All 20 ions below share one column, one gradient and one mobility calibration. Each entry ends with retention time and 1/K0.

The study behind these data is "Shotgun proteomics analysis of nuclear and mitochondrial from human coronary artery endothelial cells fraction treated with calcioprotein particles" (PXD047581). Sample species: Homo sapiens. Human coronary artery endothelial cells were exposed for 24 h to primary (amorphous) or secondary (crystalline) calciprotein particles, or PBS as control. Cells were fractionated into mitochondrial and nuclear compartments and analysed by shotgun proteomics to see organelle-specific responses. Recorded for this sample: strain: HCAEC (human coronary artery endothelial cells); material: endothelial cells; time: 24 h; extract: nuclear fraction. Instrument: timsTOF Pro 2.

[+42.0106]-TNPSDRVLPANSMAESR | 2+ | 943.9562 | 22.3 min | 1.097
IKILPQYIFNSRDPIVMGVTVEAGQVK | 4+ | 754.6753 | 45.6 min | 1.015
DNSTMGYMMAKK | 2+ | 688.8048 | 14.5 min | 1.005
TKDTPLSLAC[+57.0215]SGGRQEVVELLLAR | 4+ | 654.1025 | 42.3 min | 0.913
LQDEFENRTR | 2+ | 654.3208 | 9.6 min | 0.963
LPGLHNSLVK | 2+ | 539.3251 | 17.7 min | 0.878
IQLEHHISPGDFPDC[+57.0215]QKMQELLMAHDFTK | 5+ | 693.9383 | 39.3 min | 0.971
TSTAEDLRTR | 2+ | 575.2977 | 7.6 min | 0.914
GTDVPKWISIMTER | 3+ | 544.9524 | 38.6 min | 0.849
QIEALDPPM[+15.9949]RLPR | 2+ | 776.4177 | 31.0 min | 1.065
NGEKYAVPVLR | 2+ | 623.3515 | 18.4 min | 0.952
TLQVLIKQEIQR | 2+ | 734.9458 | 25.3 min | 1.058
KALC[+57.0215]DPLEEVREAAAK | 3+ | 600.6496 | 25.3 min | 0.865
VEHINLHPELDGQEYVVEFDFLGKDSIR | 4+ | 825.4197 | 44.2 min | 1.091
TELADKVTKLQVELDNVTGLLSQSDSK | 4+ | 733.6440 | 46.0 min | 0.982
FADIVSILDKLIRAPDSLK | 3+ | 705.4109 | 52.5 min | 0.973
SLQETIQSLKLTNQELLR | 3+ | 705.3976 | 40.6 min | 0.966
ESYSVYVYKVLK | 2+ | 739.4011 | 29.9 min | 1.024
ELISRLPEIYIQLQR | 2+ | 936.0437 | 42.5 min | 1.163
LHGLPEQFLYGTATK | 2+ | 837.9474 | 30.8 min | 1.076